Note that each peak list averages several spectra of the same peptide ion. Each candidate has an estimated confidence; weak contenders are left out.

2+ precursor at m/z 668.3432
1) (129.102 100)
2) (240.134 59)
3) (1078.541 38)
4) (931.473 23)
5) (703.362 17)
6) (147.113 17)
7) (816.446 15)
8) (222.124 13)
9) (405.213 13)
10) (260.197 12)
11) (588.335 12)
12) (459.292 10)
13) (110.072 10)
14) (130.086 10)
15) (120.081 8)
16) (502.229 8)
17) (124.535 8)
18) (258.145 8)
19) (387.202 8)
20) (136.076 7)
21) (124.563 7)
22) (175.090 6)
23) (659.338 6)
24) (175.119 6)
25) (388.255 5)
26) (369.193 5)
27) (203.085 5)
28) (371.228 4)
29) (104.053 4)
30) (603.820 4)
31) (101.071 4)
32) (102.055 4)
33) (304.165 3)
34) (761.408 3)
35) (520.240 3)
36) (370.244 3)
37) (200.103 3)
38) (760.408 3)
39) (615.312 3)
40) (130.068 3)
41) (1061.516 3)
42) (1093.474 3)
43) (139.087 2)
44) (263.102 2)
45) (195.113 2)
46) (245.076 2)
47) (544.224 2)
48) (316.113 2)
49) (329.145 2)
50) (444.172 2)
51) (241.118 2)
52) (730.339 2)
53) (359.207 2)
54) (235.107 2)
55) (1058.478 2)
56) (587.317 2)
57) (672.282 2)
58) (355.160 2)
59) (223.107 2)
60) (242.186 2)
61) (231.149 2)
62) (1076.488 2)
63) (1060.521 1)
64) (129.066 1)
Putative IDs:
#1 EKFDLDEAQLK (prob. 0.99)
PTMs: none
Formula: C59H94N14O21
Monoisotopic mass: 1334.6718 Da
Explained intensity: 80%
Backbone bonds with an ion: 10 of 10
Matched peaks: y1-H2O 129.102; b2-H2O 240.134; y9 1078.541; y8 931.473; y6 703.362; y1 147.113; y7 816.446; b3 405.213; y2 260.197; y5 588.335; y4 459.292; y1-NH3 130.086; Imm-F 120.081; b4-H2O 502.229; b2 258.145; b3-H2O 387.202; prec-H2O++ 659.338; y3 388.255; y3-NH3 371.228; y10++ 603.820; Imm-Q 101.071; a1 102.055; b4 520.240; y3-H2O 370.244; internal-AQ 200.103; b5-H2O 615.312; y9-NH3 1061.516; internal-FD 263.102; internal-DE 245.076; internal-DEA 316.113; internal-EAQ 329.145; internal-DEAQ 444.172; b2-NH3 241.118; b6-H2O 730.339; internal-FD-CO 235.107; b9-H2O 1058.478; y2-H2O 242.186; b9 1076.488; y9-H2O 1060.521

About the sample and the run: Material from Escherichia coli was analysed. Fragmentation | HCD.